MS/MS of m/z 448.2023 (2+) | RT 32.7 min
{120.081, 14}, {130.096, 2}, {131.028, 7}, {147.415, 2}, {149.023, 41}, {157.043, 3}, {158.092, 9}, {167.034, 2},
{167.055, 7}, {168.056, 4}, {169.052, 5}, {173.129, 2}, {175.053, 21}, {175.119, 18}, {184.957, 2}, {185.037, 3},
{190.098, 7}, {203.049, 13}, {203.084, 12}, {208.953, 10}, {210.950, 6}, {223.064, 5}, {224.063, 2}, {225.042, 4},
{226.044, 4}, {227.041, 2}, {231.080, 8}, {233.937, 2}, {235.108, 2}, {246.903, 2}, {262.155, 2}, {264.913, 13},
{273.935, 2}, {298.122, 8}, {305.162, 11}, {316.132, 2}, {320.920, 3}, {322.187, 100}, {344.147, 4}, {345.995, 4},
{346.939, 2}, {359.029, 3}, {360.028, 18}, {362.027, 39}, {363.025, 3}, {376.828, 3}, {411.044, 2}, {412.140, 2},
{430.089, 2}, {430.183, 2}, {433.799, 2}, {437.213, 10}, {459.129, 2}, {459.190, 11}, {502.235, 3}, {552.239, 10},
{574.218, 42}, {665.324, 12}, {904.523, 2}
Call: [Acetyl]-MAVDDFR - fairly confident, 95%
Elemental formula: C38H58N10O13S
Mass error: -0.6 ppm
Intensity explained: 42%
Cleavages seen: 4 of 6
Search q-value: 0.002
Organism: Aspergillus fumigatus
What each peak is: 120.081 Imm-F, 158.092 y1-17, 175.119 y1, 305.162 y2-17, 322.187 y2, 437.213 y3, 459.190 b4, 552.239 y4, 574.218 b5

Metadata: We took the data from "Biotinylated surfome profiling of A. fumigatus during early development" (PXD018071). Origin (species): Aspergillus fumigatus CEA10. Sample conditions: strain: CEA10; extract: SDS buffer extract. Proteolytic enzyme: trypsin. Instrument used: Q Exactive HF.